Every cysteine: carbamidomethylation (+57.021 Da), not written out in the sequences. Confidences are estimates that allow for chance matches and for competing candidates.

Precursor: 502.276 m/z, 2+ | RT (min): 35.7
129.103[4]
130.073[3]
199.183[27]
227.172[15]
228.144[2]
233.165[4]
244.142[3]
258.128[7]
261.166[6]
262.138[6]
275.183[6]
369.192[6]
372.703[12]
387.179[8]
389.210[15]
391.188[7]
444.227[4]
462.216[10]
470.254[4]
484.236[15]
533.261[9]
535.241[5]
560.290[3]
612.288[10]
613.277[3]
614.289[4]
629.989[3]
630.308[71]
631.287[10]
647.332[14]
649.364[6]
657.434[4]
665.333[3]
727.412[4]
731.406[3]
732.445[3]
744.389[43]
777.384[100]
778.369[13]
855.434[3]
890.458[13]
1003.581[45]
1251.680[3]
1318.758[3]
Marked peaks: 777.384: y7 | 630.308: y6 | 199.183: a2 | 227.172: b2 | 890.458: y8 | 462.216: y4 | 612.288: y6-H2O | 533.261: y5 | 391.188: y3 | 258.128: y5-H2O++ | 262.138: y2 | 129.103: y1-H2O | 613.277: y6-NH3
Interpretation: IIFPAAEDK, almost certain
Chemical formula: C47H74N10O14
Matched intensity: 52%
Taxon: Mus musculus
Order not fixed by the main ion series: D8-K9

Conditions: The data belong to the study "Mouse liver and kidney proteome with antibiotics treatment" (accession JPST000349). The sample derives from Mus musculus. Proteolysis was carried out with trypsin. MS/MS acquired on TripleTOF 5600.